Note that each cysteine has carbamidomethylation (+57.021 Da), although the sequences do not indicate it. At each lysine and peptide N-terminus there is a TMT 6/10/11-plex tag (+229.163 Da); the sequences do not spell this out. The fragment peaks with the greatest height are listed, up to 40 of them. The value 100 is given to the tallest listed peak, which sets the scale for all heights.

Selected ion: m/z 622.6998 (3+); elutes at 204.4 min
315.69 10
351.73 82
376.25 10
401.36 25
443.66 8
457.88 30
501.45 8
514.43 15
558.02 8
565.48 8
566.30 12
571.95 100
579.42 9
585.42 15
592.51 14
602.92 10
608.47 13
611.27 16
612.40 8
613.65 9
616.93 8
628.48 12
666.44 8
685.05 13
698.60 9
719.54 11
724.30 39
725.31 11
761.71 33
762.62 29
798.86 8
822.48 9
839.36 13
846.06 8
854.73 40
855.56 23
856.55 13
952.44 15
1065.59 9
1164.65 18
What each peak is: 611.27 -> y4+ | 724.30 -> y5+ | 839.36 -> y6+ | 952.44 -> y7+ | 1065.59 -> y8+ | 1164.65 -> y9+ | 351.73 -> b2++ | 401.36 -> b3++ | 457.88 -> b4++ | 514.43 -> b5++ | 571.95 -> b6++ | 628.48 -> b7++ | 685.05 -> b8++ | 616.93 -> prec-H2O+++ | 612.40 -> y4+ 13C | 725.31 -> y5+ 13C
ID: KDVIIDLLCYR, probability 0.99
Chemical formula: C79[13C]8H146N18[15N]2O22S
Precursor error: -4.0 ppm
Matched intensity: 56%
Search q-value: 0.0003
Residues the ladder does not order: K1-D2, C9-R11

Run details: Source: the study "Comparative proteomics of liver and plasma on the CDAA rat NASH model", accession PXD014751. Origin (species): Rattus norvegicus. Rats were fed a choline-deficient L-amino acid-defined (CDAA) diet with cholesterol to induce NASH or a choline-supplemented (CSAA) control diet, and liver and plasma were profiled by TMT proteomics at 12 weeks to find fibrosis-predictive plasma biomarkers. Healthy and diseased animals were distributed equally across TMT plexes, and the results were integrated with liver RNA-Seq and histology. Recorded for this sample: strain: Han Wistar (RjHan:WI); time: 12 weeks on diet; diet: CDAA and CSAA animals mixed in one TMT plex. Proteolytic enzyme: trypsin. Instrument: Orbitrap Fusion Lumos (fragmentation by CID). Fragments were measured at unit resolution, so match them within 0.5 m/z.